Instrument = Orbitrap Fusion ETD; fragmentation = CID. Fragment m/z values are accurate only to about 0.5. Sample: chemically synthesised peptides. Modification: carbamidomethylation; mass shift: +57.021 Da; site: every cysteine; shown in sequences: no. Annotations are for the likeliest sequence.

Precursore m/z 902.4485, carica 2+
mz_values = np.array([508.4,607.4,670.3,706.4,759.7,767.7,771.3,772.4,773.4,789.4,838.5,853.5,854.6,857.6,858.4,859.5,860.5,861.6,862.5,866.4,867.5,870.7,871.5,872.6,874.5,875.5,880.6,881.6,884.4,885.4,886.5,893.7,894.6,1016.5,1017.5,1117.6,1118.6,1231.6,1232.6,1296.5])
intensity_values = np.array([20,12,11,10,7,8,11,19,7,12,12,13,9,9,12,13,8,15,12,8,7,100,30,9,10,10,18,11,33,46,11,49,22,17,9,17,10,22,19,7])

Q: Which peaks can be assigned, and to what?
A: 508.4 y4 | 607.4 y5 | 670.3 b5-NH3 | 706.4 y6 | 771.3 b6-NH3 | 853.5 y7 | 893.7 precursor-H2O^2 | 1016.5 y8 | 1017.5 y8+i | 1117.6 y9 | 1118.6 y9+i | 1231.6 y10 | 1232.6 y10+i | 1296.5 b10

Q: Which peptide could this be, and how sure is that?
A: [-17.0265]-QKFWNTYM[+15.9949]VVYVAR
Assignment confidence: very strong
Other contenders: n/a

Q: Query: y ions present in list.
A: y4, y5, y6, y7, y8, y9 and y10.